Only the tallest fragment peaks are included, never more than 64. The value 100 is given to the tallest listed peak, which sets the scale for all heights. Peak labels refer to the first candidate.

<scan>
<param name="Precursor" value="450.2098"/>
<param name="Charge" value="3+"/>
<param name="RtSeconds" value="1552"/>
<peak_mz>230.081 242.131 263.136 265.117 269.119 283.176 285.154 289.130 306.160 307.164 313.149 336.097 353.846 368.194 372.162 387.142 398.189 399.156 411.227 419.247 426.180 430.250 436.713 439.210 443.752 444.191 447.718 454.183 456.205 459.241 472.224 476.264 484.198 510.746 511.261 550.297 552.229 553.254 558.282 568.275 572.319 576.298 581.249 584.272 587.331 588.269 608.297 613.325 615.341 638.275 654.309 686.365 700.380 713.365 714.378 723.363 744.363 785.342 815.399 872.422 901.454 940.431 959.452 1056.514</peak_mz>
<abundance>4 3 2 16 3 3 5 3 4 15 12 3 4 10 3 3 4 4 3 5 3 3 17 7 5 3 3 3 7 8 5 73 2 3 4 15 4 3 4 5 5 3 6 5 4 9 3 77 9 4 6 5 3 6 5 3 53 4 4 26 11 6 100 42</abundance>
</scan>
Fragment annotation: y2 +MR (306.160), y3 +I (419.247), y4 +G (476.264), y5 +H (613.325), y5 2+ (307.164), y6 +M (744.363), y7 +A (815.399), y8 +G (872.422), y8 2+ (436.713), y9 +S (959.452), y10 +P (1056.514), y2-NH3 (289.130), y4-NH3 (459.241), y11-H2O 2+ (584.272), a2 (265.117), PSGA internal (313.149), MHGI internal (439.210), PSGAM internal (444.191), PSGAMH internal (581.249)
Peptide call: YEPSGAMHGIMR
Confidence in the match: 0.99
PTMs: none; Elemental formula: C57H89N17O17S2; Mass error: +0.9 ppm; Bond coverage: 9 of 11; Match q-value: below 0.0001; From protein: Threonine--tRNA ligase (thrS, B8GZS7); Order taken from the database: Y1-E2, M11-R12

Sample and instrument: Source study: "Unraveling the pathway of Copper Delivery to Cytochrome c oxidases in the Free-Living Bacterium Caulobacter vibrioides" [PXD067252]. Material from Caulobacter vibrioides NA1000 was analysed. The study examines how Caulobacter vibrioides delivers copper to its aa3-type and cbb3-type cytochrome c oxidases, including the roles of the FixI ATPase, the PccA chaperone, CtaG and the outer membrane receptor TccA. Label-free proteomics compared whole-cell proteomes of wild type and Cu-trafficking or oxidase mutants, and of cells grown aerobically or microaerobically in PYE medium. Experimental condition: strain: NA1000; material: whole cells. Proteins were digested with trypsin. Data acquired on timsTOF Pro.